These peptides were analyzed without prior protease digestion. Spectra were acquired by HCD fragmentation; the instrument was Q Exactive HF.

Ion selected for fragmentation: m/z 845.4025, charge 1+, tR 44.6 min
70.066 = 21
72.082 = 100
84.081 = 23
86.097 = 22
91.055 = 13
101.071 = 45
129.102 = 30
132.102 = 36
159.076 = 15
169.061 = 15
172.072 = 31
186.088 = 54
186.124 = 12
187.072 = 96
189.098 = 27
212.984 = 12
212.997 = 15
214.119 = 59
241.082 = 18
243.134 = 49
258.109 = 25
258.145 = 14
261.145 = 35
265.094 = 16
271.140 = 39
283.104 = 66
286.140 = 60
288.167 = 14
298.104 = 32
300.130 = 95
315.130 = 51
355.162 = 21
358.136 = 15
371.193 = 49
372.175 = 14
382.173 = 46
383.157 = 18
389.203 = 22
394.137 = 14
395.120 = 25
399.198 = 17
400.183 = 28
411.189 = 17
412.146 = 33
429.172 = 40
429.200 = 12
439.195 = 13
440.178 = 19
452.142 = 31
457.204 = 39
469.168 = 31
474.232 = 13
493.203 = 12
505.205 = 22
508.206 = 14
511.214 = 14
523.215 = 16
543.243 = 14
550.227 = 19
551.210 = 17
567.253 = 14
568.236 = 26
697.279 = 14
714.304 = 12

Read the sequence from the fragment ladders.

The neutral mass is 844.395 Da for the 1+ precursor at m/z 845.4025.

Reading the y ions from the C-terminus, with water plus a proton (19.018) as the start:
y1 132.102: +113.084 = L/I
y2 261.145: +129.043 = E
y3 389.203: +128.058 = Q
The gap from the last y ion to the whole peptide (MH+) is 456.20, which corresponds to a gap, left open

Starting from a proton (1.007), the b series reads from the N-terminus:
b? 187.072: +186.065 = a gap that could be W, or A + D, or E + G
b? 286.140: +99.068 = V
b? 400.183: +114.043 = N
b? 457.204: +57.021 = G
b? 714.304: +257.100 = a gap that could be A + W, or E + Q
How far from the last b ion to MH+ minus water? 113.09 = L/I

What the steps support is {186.065}VNGQEL; they leave the rest open. L stands for leucine or isoleucine, which have the same mass.

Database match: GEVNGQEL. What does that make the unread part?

The gap of 186.065 is GE, calculated 186.064.
Total: 844.393 Da calculated, 844.395 Da from the precursor.

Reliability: 0.99
Fragment annotation:
  72.082 imm. V
  86.097 imm. L/I
  101.071 imm. Q
  132.102 y1
  159.076 a2
  187.072 b2
  243.134 y2-H2O
  258.145 a3
  261.145 y2
  271.140 internal-VNG
  286.140 b3
  300.130 internal-NGQ
  315.130 internal-GQE
  371.193 y3-H2O
  382.173 b4-H2O
  383.157 b4-NH3
  389.203 y3
  399.198 internal-VNGQ
  400.183 b4
  429.172 internal-NGQE
  429.200 y4-NH3
  439.195 b5-H2O
  440.178 b5-NH3
  457.204 b5
  543.243 y5-NH3
  567.253 b6-H2O
  568.236 b6-NH3
  697.279 b7-NH3
  714.304 b7